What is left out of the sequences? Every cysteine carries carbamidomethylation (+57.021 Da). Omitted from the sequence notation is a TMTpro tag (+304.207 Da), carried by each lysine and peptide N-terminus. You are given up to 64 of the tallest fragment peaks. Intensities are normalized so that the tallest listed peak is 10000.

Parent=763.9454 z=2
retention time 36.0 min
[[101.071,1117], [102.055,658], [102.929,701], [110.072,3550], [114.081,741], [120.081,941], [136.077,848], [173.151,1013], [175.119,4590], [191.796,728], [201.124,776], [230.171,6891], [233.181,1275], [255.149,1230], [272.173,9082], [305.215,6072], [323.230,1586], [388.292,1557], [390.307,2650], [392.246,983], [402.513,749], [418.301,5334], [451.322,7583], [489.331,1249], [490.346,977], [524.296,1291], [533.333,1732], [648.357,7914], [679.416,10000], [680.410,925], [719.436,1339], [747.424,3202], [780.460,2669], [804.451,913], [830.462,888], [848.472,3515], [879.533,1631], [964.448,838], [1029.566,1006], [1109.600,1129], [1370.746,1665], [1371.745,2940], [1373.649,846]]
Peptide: IDDVTPMK
Conf.: confident
Lower-ranked matches: n/a
Theoretical neutral mass: 1525.8671 Da
Neutral mass: 1525.876 Da
Residues the ladder does not order: P6-M7
Matched peaks: 451.322 y1 | 679.416 y3 | 780.460 y4 | 879.533 y5 | 418.301 b1 | 533.333 b2 | 648.357 b3 | 747.424 b4 | 848.472 b5 | 830.462 b5-H2O | 390.307 a1 | 201.124 internal-VT | 305.215 cleaved tag

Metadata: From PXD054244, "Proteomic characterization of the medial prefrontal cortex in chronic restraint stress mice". Sample organism: Mus musculus. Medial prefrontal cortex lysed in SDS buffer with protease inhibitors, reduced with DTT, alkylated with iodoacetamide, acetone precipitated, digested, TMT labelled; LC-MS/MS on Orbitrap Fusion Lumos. The sample: material: medial prefrontal cortex. Digestion was done with trypsin. MS used: Orbitrap Fusion Lumos.